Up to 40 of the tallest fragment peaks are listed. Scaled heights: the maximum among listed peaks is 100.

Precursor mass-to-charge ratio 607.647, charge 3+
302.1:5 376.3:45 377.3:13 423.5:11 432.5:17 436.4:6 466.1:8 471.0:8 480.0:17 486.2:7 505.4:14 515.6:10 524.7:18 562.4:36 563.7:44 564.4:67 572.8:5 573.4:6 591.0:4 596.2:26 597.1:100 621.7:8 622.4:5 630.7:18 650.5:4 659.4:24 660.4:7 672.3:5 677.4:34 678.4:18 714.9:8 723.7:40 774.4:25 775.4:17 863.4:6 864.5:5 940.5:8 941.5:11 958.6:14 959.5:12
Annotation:
* 376.3 = y1 +K(tmt)
* 505.4 = y2 +E
* 562.4 = y3 +G
* 677.4 = y4 +D
* 863.4 = y5 +W
* 432.5 = y5 2+
* 524.7 = y7 2+ +PS
* 774.4 = b5
* 436.4 = b6 2+ +P
* 958.6 = b7 +S
* 480.0 = b7 2+
* 723.7 = b11 2+
* 940.5 = b7-H2O
* 941.5 = b7-NH3
* 471.0 = b7-H2O 2+
* 377.3 = y1 13C
* 678.4 = y4 13C
Best candidate: (tmt)-IMADNPSWDGEK(tmt)
Estimated confidence: high, 99%
Lower-ranked matches: none
Modified residues: a TMT 6/10/11-plex tag on the N-terminus and a TMT 6/10/11-plex tag on K12 | Formula: C74[13C]8H127N17[15N]2O25S | Monoisotopic mass: 1819.9180 Da | Cleavages seen: 7 of 11 | Protein: Pre-mRNA-processing-splicing factor 8 (PRPF8, Q6P2Q9) | Location: 2199-2210 | Organism: Homo sapiens | Measured neutral mass: 1819.919 Da | Order not fixed by the main ion series: I1-N5

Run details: The sample was taken from Homo sapiens. The peptides result from digestion with trypsin. The mass spectrometer used was Orbitrap Fusion Lumos, with CID as the fragmentation method. Fragment masses are of low resolution, good to about 0.5 m/z.